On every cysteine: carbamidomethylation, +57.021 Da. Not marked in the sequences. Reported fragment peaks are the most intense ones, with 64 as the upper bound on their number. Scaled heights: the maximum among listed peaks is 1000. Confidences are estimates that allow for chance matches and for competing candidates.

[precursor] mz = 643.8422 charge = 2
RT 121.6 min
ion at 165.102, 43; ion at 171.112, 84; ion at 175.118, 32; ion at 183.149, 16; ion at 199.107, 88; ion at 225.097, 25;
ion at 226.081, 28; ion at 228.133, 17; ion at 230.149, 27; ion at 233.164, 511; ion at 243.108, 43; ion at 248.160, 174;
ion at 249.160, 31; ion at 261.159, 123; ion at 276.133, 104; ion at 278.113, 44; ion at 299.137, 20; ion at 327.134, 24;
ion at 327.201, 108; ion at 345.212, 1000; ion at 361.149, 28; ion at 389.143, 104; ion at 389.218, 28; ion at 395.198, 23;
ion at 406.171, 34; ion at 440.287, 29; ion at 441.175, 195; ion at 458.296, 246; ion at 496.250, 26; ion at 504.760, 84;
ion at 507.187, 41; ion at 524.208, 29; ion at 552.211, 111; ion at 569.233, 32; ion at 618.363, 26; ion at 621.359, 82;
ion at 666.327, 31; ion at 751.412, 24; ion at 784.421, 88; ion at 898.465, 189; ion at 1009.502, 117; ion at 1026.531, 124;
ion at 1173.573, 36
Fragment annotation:
171.112 → int. PT-CO
199.107 → int. PT
230.149 → y(2)-H2O
233.164 → a(2)
243.108 → int. QN
248.160 → y(2)
261.159 → b(2)
276.133 → int. FQ
278.113 → int. NY
299.137 → int. YY-CO
327.134 → int. YY
327.201 → y(3)-H2O
345.212 → y(3)
389.218 → b(3)
406.171 → int. QNY
440.287 → y(4)-H2O
441.175 → int. NYY
458.296 → y(4)
504.760 → y(8)-H2O++
569.233 → int. QNYY
621.359 → y(5)
666.327 → b(5)
784.421 → y(6)
898.465 → y(7)
1009.502 → y(8)-NH3
1026.531 → y(8)
Peptide matches:
1. LFQNYYLPTK (prob. 0.99)
Mods: none
Molecular formula: C63H91N13O16
Theoretical neutral mass: 1285.6707 Da
Matched intensity: 85%
Bonds covered: 7 of 9
Taxon: Pseudomonas aeruginosa
Residues the ladder does not order: L1-F2, T9-K10

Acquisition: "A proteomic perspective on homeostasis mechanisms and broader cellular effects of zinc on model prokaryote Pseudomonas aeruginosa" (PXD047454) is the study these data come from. The origin of the sample is Pseudomonas aeruginosa PAO1. Conditions of this sample: material: cells; medium: M9 minimal medium; time: 16 h (mid-log phase). enzyme=trypsin. Acquisition instrument: Q Exactive.